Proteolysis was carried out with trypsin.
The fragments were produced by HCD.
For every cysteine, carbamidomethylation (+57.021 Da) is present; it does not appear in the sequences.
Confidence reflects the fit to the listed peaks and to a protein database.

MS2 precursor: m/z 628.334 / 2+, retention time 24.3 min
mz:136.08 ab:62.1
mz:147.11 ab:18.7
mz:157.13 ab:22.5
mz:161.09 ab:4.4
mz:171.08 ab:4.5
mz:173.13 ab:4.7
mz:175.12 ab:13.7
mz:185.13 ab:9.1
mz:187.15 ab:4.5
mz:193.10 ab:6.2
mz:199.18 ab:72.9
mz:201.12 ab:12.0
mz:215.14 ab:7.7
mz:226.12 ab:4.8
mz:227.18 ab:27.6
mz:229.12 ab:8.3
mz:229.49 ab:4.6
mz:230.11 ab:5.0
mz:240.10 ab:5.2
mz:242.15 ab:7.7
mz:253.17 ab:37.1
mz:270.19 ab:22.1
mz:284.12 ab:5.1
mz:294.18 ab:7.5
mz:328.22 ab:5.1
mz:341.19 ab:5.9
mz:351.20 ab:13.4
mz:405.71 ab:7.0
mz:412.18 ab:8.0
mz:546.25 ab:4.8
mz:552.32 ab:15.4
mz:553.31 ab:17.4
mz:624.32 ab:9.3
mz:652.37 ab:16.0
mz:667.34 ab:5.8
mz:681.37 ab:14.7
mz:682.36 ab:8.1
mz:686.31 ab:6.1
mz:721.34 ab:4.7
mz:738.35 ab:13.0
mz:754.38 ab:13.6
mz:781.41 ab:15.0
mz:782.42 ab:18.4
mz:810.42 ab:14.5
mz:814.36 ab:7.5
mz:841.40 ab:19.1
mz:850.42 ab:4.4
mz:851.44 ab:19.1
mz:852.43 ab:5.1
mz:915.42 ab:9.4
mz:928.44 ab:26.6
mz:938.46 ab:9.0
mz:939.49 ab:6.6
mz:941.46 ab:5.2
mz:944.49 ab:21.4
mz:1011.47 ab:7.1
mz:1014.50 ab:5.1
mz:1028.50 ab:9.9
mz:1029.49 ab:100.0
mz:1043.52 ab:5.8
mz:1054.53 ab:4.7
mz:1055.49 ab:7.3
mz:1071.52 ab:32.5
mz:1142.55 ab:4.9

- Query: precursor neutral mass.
  The value is 1254.653 Da, the product of (m/z − 1.00728) and 2.

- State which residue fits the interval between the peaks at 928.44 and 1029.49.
  The distance between the peaks is 101.05, which fits the residue mass of threonine (T), 101.05.

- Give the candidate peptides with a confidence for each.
  #1 LITSSSDYTLR (prob. 0.99)

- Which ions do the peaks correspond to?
  136.08 -> imm(Y), 175.12 -> y1, 187.15 -> int IT-CO, 199.18 -> a2, 215.14 -> int IT, 227.18 -> b2, 328.22 -> b3, 552.32 -> y4, 667.34 -> y5, 754.38 -> y6, 841.40 -> y7, 928.44 -> y8, 1011.47 -> y9-H2O, 1029.49 -> y9
Further peaks fit a co-eluting peptide: IRPGEQEQYESTIGFK (3+), giving 147.11 -> y1, 270.19 -> b2, 294.18 -> y2, 351.20 -> y3, 553.31 -> b5, 681.37 -> b6, 781.41 -> y7, 938.46 -> b8